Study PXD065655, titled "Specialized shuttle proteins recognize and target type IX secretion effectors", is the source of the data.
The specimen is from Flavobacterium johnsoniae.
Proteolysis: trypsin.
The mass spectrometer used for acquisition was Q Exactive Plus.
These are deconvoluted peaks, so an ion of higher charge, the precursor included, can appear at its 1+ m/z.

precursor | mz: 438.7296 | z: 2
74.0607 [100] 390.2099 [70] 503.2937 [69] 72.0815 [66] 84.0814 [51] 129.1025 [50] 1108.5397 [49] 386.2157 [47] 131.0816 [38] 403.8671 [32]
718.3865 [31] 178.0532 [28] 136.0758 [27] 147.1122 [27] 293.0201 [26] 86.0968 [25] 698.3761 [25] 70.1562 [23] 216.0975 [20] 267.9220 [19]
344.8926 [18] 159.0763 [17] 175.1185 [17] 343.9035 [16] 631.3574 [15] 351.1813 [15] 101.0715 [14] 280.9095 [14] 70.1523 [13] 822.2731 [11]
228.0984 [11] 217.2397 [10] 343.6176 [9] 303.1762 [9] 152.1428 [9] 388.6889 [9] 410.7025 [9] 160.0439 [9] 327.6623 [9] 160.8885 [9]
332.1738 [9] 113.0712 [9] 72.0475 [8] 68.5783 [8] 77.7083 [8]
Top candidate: GTSQISQR [99%]
Theoretical neutral mass: 875.4461 Da | Precursor mass error: -1.6 ppm | Share of listed intensity explained: 39% | Backbone bonds with an ion: 6 of 7 | Residues whose order the peaks leave open: G1-T2
Ion assignments: y1 175.1185, y2 303.1762, y3 390.2099, y4 503.2937, y5 631.3574, y6 718.3865, b2 159.0763, y6-NH3²⁺ 351.1813, b3-H2O 228.0984, a2 131.0816, immonium T 74.0607, immonium L/I 86.0968, immonium Q 101.0715